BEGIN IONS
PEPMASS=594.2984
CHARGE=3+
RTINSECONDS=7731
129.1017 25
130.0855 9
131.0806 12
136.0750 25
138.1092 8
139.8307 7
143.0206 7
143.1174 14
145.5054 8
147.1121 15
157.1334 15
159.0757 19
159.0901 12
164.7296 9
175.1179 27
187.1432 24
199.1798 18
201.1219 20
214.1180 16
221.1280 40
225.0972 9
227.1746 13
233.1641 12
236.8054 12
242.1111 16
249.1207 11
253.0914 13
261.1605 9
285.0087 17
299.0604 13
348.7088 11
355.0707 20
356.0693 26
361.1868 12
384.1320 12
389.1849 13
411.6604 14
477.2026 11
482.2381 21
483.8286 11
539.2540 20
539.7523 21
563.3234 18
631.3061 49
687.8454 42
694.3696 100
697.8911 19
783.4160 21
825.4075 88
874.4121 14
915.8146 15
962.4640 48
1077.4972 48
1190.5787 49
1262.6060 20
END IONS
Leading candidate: TGTFIALDHMMQFIR
Conf.: 99%
PTMs: none
Chemical formula: C80H125N21O21S2
Intensity explained: 57%
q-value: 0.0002
Protein match: Protein-tyrosine-phosphatase (MEDL_45796, A0A8S3TI27)
Protein's organism: Mytilus edulis
Measured neutral mass: 1779.873 Da
Residues whose order the peaks leave open: T1-G2, T3-F4, Q12-I14
Annotation: 131.0806 = a2, 159.0757 = b2, 175.1179 = y1, 221.1280 = internal TF-28, 225.0972 = internal DH-28, 233.1641 = internal FI-28, 242.1111 = b3-18, 249.1207 = internal TF, 253.0914 = internal DH, 261.1605 = internal FI, 384.1320 = internal DHM, 389.1849 = b4-18, 539.2540 = y8(2+), 539.7523 = y8(2+) 13C, 563.3234 = y4, 631.3061 = y10(2+), 687.8454 = y11(2+), 694.3696 = y5, 825.4075 = y6, 962.4640 = y7, 1077.4972 = y8, 1190.5787 = y9

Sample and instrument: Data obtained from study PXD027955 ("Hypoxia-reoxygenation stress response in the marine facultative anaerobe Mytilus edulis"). The material is from Mytilus edulis. Experimental condition: material: digestive gland mitochondria; extract: phosphoprotein enrichment; treatment: hypoxia-reoxygenation (10 min anoxia, 15 min reoxygenation). Digestion was done with trypsin. Tandem mass spectra were obtained on Q Exactive.